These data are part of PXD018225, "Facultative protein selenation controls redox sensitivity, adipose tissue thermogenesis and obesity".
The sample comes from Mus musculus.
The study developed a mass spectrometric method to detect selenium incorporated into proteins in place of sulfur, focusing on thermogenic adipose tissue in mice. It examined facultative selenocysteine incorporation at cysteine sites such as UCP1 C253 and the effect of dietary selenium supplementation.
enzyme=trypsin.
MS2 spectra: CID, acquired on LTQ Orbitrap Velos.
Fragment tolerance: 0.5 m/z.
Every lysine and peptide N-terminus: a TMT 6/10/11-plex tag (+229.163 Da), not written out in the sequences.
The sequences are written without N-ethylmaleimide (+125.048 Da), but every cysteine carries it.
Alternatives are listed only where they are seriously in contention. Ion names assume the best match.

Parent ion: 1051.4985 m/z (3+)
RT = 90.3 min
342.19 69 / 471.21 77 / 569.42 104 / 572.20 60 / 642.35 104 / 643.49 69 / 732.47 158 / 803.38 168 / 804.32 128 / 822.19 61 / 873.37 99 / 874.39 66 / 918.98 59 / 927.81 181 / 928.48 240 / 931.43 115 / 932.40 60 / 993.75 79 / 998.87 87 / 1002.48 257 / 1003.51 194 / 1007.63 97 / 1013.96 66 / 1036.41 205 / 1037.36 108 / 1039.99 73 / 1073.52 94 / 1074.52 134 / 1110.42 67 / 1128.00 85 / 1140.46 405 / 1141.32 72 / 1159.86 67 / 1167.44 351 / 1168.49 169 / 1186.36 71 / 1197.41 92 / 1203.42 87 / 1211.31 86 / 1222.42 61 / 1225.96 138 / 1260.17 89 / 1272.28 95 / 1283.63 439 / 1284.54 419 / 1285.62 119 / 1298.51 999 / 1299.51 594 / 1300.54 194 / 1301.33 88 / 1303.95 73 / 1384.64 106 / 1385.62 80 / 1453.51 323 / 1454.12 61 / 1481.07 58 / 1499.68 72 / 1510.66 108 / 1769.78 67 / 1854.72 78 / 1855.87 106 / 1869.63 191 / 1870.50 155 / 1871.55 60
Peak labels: y5 = 569.42; y6 = 732.47; y7 = 803.38; y8 = 931.43; y9 = 1002.48; y10 = 1073.52; y12 = 1283.63; y12++ = 642.35; y13 = 1384.64; y15++ = 822.19; y17 = 1854.72; y17++ = 927.81; y18++ = 993.75; y20++ = 1140.46; b5 = 873.37; b6 = 1036.41; b7 = 1167.44; b8 = 1298.51; b10 = 1510.66; b13 = 1869.63; b19++ = 1211.31; y17-H2O++ = 918.98; b5 13C = 874.39; y8 13C = 932.40; y9 13C = 1003.51; b6 13C = 1037.36; b7 13C = 1168.49; y12 13C = 1284.54; b8 13C = 1299.51; y13 13C = 1385.62; y17 13C = 1855.87; b13 13C = 1870.50
First choice: SSLCQYMMPDEETPLAAQAYGLSHR (very high)
Chemical formula: C133[13C]4H211N34[15N]O44S3
Theoretical neutral mass: 3151.4616 Da
Precursor mass error: +3.8 ppm
Matched intensity: 67%
Source protein: Peroxisomal biogenesis factor 3 (Pex3, Q9QXY9)
Protein positions: 231-255
Species: Mus musculus
Measured neutral mass: 3151.474 Da